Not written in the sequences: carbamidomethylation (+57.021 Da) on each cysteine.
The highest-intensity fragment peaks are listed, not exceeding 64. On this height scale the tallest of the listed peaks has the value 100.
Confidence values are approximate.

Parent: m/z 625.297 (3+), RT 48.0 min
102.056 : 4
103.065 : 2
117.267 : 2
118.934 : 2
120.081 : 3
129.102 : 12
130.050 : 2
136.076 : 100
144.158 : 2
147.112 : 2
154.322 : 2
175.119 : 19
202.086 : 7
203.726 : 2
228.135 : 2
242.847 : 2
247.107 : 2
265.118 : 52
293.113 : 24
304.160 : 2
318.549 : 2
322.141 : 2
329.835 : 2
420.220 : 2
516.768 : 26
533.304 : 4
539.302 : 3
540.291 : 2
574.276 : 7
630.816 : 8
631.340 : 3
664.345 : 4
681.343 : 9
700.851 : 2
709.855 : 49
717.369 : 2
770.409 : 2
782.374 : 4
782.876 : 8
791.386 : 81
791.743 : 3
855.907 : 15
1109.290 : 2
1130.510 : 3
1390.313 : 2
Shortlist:
1. YEYGTLDNMREVVER, probability 99%
Formula: C80H124N22O28S; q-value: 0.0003; Protein match: Maltase-glucoamylase (MGAM, O43451); Position in protein: 385-399; Taxon: Homo sapiens; Measured neutral mass: 1872.869 Da; Order not shown by the fragments: N8-R10, E11-V13
Assigned peaks: 136.076 -> Imm-Y; 791.386 -> y(13)^2+; 265.118 -> a(2); 709.855 -> y(12)^2+; 516.768 -> y(8)^2+; 293.113 -> b(2); 175.119 -> y(1); 855.907 -> y(14)^2+; 681.343 -> y(11)^2+; 630.816 -> y(10)^2+; 782.876 -> y(13)-NH3^2+; 574.276 -> y(9)^2+; 782.374 -> y(13)-H2O^2+; 102.056 -> Imm-E; 631.340 -> y(5); 1130.510 -> y(9)-NH3; 770.409 -> y(6)-NH3; 322.141 -> int. YGT; 700.851 -> y(12)-H2O^2+; 304.160 -> y(2)

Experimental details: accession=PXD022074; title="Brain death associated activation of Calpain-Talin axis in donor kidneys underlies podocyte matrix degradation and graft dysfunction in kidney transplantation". The sample is from Homo sapiens. Experimental condition: run type: fraction series; material: kidney cortex biopsy, pooled; fraction: gel slice 03. Cleavage enzyme: trypsin. Acquisition instrument: Q Exactive HF.